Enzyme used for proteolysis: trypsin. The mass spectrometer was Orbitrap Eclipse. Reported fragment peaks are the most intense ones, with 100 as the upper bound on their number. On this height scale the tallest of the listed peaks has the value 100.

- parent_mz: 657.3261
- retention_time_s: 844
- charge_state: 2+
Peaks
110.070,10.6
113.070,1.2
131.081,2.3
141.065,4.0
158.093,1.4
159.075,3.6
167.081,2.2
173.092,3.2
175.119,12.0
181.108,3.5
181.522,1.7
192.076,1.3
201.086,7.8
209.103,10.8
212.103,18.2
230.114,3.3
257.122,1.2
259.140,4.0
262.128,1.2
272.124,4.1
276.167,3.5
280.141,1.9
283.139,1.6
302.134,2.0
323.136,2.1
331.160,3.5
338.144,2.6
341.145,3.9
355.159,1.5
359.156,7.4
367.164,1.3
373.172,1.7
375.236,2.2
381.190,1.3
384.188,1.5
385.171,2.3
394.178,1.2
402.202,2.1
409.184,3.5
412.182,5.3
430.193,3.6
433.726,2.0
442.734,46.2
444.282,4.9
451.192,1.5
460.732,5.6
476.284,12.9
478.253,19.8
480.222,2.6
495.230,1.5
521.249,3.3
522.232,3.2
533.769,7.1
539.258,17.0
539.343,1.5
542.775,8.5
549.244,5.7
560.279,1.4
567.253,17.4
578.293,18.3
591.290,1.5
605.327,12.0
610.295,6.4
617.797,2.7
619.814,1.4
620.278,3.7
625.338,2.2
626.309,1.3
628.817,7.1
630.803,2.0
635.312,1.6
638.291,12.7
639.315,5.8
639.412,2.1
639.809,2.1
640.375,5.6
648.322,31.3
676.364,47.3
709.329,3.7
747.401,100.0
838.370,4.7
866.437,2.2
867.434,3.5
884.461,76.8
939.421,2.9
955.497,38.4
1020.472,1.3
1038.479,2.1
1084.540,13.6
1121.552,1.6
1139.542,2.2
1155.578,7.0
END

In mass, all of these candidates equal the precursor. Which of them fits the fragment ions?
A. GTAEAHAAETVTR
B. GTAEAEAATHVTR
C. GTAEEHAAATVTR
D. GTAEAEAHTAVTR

A fits best.

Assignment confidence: 0.99
Ion assignments: Imm-H = 110.070; a2 = 131.081; b2-18 = 141.065; y1-17 = 158.093; b2 = 159.075; int(TA) = 173.092; y1 = 175.119; int(AH-28) = 181.108; int(AE) = 201.086; int(AH) = 209.103; b3-18 = 212.103; b3 = 230.114; y2-17 = 259.140; int(AEA) = 272.124; y2 = 276.167; int(AHA) = 280.141; int(TAE) = 302.134; a4 = 331.160; int(EAH) = 338.144; b4-18 = 341.145; b4 = 359.156; int(TAEA) = 373.172; y3 = 375.236; a5 = 402.202; int(AEAH) = 409.184; b5-18 = 412.182; b5 = 430.193; y8-18^2+ = 433.726; y8^2+ = 442.734; y4 = 476.284; y9^2+ = 478.253; y10-18^2+ = 533.769; a6 = 539.258; y10^2+ = 542.775; b6-18 = 549.244; b6 = 567.253; y11^2+ = 578.293; y5 = 605.327; a7 = 610.295; y12-18^2+ = 619.814; b7-18 = 620.278; y12^2+ = 628.817; b7 = 638.291; prec-18^2+ = 648.322; y6 = 676.364; b8 = 709.329; y7 = 747.401; b9 = 838.370; y8-17 = 867.434; y8 = 884.461; b10 = 939.421; y9 = 955.497; b11-18 = 1020.472; b11 = 1038.479; y10 = 1084.540; b12 = 1139.542; y11 = 1155.578